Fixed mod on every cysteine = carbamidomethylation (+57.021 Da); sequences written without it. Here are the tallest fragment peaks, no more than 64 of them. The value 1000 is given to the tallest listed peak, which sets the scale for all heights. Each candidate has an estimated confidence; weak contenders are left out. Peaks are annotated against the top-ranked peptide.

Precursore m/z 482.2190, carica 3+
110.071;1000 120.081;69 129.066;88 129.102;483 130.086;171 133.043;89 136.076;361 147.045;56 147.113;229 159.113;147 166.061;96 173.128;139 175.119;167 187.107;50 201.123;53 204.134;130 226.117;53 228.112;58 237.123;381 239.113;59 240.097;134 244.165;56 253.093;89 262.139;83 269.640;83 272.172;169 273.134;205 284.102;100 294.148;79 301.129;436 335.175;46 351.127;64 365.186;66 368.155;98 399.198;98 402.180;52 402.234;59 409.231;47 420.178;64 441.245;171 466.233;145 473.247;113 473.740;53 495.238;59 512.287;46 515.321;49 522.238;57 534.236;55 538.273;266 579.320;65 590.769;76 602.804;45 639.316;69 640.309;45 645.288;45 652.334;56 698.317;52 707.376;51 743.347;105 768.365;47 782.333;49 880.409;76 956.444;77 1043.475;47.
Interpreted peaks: 110.071 = immonium H | 129.102 = y1-H2O | 130.086 = y1-NH3 | 133.043 = immonium C(cam) | 136.076 = immonium Y | 147.113 = y1 | 237.123 = a2 | 262.139 = y2 | 399.198 = y3 | 402.180 = b3 | 512.287 = y4 | 522.238 = y8 2+ | 590.769 = y9 2+ | 743.347 = y6 | 880.409 = y7 | 1043.475 = y8
Match: TYHYHCALHDK (0.99)
PTMs: only the fixed ones
Molecular formula: C64H89N19O18S
Precursor mass error: -0.1 ppm
Share of listed intensity explained: 43%
From protein: PHD finger protein 6 (Phf6, Q9D4J7)
Protein positions: 102-112
Taxon: Mus musculus
Stretches of unproven order: T1-Y2, C6-A7
Probable co-eluting peptide: YHSVSTETPHER, charge 3, m/z 481.56; its peaks: 175.119 = y1 | 301.129 = b2 | 538.273 = y4 | 639.316 = y5 | 768.365 = y6 | 956.444 = y8

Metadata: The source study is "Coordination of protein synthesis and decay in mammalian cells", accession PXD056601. The sample material stems from Mus musculus. The proteins had been digested by trypsin. Fragmentation was carried out by HCD, with Orbitrap Exploris 480 as the instrument.